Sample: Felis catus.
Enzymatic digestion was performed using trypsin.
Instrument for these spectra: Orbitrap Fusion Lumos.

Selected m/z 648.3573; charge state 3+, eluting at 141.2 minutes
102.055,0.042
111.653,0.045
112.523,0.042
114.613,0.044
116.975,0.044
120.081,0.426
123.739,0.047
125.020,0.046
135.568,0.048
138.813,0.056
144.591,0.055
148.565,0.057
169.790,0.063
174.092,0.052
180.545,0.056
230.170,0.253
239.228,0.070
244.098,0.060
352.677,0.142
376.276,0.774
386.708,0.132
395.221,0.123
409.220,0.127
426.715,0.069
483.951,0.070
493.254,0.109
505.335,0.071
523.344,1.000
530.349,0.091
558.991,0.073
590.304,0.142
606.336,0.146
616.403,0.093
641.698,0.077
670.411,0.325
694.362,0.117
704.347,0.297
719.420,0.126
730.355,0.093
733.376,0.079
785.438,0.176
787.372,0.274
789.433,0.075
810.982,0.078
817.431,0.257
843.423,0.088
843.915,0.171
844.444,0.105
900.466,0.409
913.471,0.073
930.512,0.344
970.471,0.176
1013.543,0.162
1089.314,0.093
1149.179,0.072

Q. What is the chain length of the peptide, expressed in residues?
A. Length: 14 residues.

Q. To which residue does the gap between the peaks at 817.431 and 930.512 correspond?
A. The difference is 113.081, which corresponds to leucine or isoleucine (L/I), residue mass 113.084.

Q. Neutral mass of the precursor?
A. Taking the proton mass 1.00728 off the m/z and then multiplying by 3 gives 1942.050 Da.

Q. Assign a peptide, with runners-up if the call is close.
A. NPHLQNLLLDDFFK(+229.16)
Est. probability: 0.99

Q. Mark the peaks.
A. y2 523.344, y1 376.276, immonium F 120.081, y5 900.466, b8 930.512, y3 670.411, b6 704.347, b7 817.431, intact tag 230.170, y4 785.438, y6 1013.543, b6 2+ 352.677, b5 590.304, b7 2+ 409.220, internal-HLQN 493.254, a7 789.433, y2-H2O 505.335

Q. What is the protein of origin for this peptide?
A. 6-phosphogluconate dehydrogenase, decarboxylating (PGD, A0ABI8A0Y7), residues 383 to 396.

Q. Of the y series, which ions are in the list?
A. y1, y2, y3, y4, y5 and y6.

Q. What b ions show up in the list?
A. b5, b6, b7 and b8.

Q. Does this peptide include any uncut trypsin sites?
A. The peptide contains none.